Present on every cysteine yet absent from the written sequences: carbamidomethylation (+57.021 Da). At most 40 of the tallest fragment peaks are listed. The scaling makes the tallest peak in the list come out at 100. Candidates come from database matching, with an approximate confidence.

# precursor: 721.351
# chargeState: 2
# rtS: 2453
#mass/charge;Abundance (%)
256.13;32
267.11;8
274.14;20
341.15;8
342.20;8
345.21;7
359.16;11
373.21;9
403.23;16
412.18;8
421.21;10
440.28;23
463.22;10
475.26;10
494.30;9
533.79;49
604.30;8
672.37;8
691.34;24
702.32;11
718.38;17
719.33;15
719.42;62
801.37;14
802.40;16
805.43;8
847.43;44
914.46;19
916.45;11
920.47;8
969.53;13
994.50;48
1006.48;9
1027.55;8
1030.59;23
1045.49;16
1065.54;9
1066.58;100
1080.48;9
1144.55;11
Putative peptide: TSSTAFGVSEAWAK
Confidence: probable, 90%
Mods: none; Elemental formula: C64H96N16O22; Calculated mass: 1440.6885 Da; Explained intensity: 20%; Bond coverage: 6 of 13; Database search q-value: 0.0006; Neutral mass: 1440.687 Da; Order not fixed by the main ion series: T1-T4, G7-V8, A11-K14
Ions assigned: 359.16 = b4-H2O | 475.26 = y4 | 604.30 = y5 | 691.34 = y6 | 847.43 = y8 | 994.50 = y9 | 1065.54 = y10

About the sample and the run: Sample organism: Arabidopsis thaliana. Sample conditions: extract: IgG bead affinity purification, in-gel tryptic digest. Cleavage enzyme: trypsin. Measurements were performed with maXis as the instrument.